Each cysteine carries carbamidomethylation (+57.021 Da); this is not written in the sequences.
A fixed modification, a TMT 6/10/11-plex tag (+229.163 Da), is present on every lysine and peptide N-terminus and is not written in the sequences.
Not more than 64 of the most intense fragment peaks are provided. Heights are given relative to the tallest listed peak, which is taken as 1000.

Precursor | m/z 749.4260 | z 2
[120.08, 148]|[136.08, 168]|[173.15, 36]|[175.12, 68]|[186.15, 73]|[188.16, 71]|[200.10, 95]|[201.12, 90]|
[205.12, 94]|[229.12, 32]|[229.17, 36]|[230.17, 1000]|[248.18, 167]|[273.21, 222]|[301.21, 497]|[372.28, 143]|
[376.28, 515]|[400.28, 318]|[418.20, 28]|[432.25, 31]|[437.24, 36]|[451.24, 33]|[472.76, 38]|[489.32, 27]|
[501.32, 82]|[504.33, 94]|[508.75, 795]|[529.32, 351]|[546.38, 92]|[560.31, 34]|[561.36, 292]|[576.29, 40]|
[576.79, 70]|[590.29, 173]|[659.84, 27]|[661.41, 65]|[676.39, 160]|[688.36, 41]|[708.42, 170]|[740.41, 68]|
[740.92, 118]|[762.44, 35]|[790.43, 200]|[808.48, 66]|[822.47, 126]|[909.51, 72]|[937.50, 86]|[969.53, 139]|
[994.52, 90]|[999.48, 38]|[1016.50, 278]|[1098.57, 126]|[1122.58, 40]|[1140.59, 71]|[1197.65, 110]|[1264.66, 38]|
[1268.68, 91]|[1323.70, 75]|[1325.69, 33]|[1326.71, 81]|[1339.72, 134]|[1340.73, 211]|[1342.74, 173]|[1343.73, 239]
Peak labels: 376.28: y1, 504.33: y2, 561.36: y3, 708.42: y4, 822.47: y5, 969.53: y6, 1098.57: y7, 1197.65: y8, 301.21: b1, 400.28: b2, 529.32: b3, 676.39: b4, 790.43: b5, 937.50: b6, 994.52: b7, 1122.58: b8, 273.21: a1, 372.28: a2, 501.32: a3, 762.44: a5, 909.51: a6, 740.41: p-H2O++, 740.92: p-NH3++, 201.12: VE-CO internal, 229.12: VE internal, 120.08: immonium F, 230.17: intact tag
Top candidate: AVEFNFGQK [0.99]
Molecular formula: C64[13C]8H110N14[15N]2O18; Calculated mass: 1496.8393 Da; Mass error: -1.2 ppm; Protein's organism: Homo sapiens; Residues whose order the peaks leave open: none

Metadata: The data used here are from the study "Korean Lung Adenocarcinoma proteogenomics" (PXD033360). Organism of origin: Homo sapiens. Sample details: material: lung tissue; clinical group: never-smoker lung adenocarcinoma without EGFR or ALK alteration; extract: tryptic peptides, high-pH reversed-phase fraction, global proteome; fraction: 12. Digest: trypsin. Mass spectrometer Q Exactive, fragmentation HCD.